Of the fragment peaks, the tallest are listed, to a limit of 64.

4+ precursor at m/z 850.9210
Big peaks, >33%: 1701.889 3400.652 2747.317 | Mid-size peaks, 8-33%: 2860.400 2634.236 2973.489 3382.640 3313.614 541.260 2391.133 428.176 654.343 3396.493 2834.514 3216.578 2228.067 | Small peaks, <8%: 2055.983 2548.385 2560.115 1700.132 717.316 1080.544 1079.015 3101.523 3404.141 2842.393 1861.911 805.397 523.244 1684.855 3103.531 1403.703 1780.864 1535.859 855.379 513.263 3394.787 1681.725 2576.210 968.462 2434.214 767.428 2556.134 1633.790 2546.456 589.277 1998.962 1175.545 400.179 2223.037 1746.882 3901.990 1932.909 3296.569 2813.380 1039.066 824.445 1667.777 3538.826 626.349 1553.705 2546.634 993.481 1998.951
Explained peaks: 717.316: y5 | 1080.544: y8 +LIH | 1403.703: y11 +HSV | 1633.790: y13 +TE | 1746.882: y14 +I | 1861.911: y15 +D | 1998.962: y16 +H | 2055.983: y17 +G | 1079.015: y18++ +T | 2228.067: y19 +A | 2391.133: y20 +Y | 2634.236: y22 +GW | 2747.317: y23 +L | 2860.400: y24 +I | 2973.489: y25 +L | 3216.578: y27 +NE | 3313.614: y28 +P | 428.176: b4 | 541.260: b5 +L | 654.343: b6 +I | 767.428: b7 +L | 824.445: b8 +G | 2434.214: b22 | 2813.380: b25 +IHE | 2842.393: y24-H2O | 3296.569: y28-NH3 | 523.244: b5-H2O | 400.179: a4 | 513.263: a5 | 626.349: a6 | 3400.652: p
Proposed sequence: SPNELILGWYATGHDITEHSVLIHEYYSR (99%)
Modified residues: none | Elemental formula: C155H226N40O47 | Monoisotopic mass: 3399.6524 Da | Matched intensity: 61% | Bonds covered: 20 of 28 | Protein match: Eukaryotic translation initiation factor 3 subunit F (Eif3f, Q9DCH4) | Position in protein: 168-196 | Observed mass: 3399.655 Da | Stretches of unproven order: N3-E4, T17-E18, H19-V21, I23-H24, Y26-R29

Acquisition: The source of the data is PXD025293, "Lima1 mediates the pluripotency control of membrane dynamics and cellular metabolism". Derived from Mus musculus. Sample conditions: treatment: proximity-dependent biotinylation of Lima1 interactors; extract: anti-biotin antibody enrichment of biotinylated peptides. The peptides result from digestion with trypsin. The mass spectrometer was timsTOF Pro. Where isotope peaks gave a fragment's charge, it was converted to its singly charged m/z.